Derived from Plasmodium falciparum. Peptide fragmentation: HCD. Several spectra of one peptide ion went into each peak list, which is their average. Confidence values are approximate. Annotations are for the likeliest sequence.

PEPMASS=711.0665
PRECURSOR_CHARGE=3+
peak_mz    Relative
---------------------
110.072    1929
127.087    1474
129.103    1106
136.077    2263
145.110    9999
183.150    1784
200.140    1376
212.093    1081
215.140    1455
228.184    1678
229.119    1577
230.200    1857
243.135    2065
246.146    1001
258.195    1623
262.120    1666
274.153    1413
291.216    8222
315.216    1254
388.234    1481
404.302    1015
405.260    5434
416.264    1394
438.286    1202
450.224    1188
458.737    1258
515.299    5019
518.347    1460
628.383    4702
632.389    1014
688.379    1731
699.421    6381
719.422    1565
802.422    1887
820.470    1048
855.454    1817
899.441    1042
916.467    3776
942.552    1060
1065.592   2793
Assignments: 291.216 [y(1)], 405.260 [y(2)], 518.347 [y(3)], 632.389 [y(4)], 719.422 [y(5)], 820.470 [y(6)], 274.153 [b(1)], 515.299 [b(3)], 628.383 [b(4)], 699.421 [b(5)], 388.234 [y(2)-NH3], 215.140 [int LE-CO], 243.135 [int LE], 145.110 [tag ion]
Best match: [iTRAQ4plex]-EIQLALELEQTSNINK[iTRAQ4plex] (0.99)
Mods: an iTRAQ 4-plex tag on the N-terminus and an iTRAQ 4-plex tag on K16
Formula: C87[13C]6H159N23[15N]2O31
Bond coverage: 10 of 15
Residues the ladder does not order: I2-Q3, L6-Q10